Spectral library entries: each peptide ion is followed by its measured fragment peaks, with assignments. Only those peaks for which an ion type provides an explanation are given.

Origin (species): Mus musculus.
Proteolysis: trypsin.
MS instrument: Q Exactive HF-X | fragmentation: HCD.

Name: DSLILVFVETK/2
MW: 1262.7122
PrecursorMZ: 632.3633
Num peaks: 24
120.081 61 immonium F
129.102 70 y1-H2O
199.180 28 LI-CO internal
201.123 26 SL internal
203.067 20 b2
227.176 19 LI internal
247.143 16 VF internal
248.160 27 y2
298.140 100 b3-H2O
316.151 69 b3
359.192 18 y3-H2O
360.230 14 LVF internal
376.187 7 FVE internal
377.202 23 y3
401.240 5 a4
429.234 23 b4
459.297 7 LVFV internal
476.271 24 y4
542.321 6 b5
623.339 37 y5
722.408 43 y6
817.479 4 y7-H2O
835.493 69 y7
948.574 28 y8
How sure: 99%